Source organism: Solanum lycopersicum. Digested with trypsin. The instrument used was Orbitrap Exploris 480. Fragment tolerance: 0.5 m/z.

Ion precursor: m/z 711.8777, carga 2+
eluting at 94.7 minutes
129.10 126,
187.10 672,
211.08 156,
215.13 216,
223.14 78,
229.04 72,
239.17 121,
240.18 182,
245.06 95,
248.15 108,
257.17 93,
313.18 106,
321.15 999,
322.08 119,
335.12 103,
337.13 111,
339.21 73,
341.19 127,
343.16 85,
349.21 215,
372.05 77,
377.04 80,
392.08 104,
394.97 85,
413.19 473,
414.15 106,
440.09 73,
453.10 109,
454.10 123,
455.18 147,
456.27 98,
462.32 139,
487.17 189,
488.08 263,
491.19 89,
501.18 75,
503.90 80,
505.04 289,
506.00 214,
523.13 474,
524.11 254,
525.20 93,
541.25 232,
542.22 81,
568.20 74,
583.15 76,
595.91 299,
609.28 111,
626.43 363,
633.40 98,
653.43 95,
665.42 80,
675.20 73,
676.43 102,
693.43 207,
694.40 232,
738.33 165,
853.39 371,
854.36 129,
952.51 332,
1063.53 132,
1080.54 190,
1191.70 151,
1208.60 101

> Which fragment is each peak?
187.10: a2+, 853.39: y7+, 952.51: y8+, 215.13: b2+, 349.21: y3+, 1080.54: y9+, 738.33: y6+, 462.32: y4+, 1063.53: y9-NH3+, 854.36: y7+ 13C, 129.10: y1-H2O+, 609.28: y5+, 248.15: y2+, 1208.60: y10+, 343.16: b3+

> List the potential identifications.
TLQQVDEFLTTK (0.99)

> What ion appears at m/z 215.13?
The peak at m/z 215.13 is assigned to b2+, which represents the first 2 residues (TL), charge 1+.

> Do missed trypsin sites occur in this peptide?
No missed sites.